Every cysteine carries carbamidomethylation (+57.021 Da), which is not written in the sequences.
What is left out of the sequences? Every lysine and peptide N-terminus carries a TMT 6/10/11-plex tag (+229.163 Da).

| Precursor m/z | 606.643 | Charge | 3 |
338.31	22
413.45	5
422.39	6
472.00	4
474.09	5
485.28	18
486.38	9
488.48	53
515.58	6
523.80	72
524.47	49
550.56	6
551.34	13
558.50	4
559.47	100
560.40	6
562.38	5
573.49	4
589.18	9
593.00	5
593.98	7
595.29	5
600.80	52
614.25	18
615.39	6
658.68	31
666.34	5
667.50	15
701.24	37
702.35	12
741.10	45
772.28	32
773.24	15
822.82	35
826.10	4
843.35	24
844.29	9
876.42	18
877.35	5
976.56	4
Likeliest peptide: MVIGMDVAASEFYR 99%
Modifications: only the fixed ones | Elemental formula: C78[13C]4H129N18[15N]O23S2 | Calculated mass: 1816.9055 Da | Cleavages seen: 8 of 13 | Source protein: Gamma-enolase (Eno2, P17183) | Protein positions: 240-253 | Order not fixed by the main ion series: M1-D6
Assignments:
338.31  y2
422.39  y7²⁺
472.00  y8²⁺
485.28  y3
488.48  b7²⁺
523.80  b8²⁺
559.47  b9²⁺
600.80  parent-H2O³⁺
614.25  y4
615.39  y4 iso1
667.50  b11²⁺
701.24  y5
702.35  y5 iso1
741.10  b12²⁺
772.28  y6
773.24  y6 iso1
822.82  b13²⁺
843.35  y7
844.29  y7 iso1
876.42  b6
877.35  b6 iso1

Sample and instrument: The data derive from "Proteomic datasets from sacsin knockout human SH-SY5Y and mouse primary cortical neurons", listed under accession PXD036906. Sample from Mus musculus. Cleaved with trypsin. Fragmentation was done with CID. Fragment masses are of low resolution, good to about 0.5 m/z.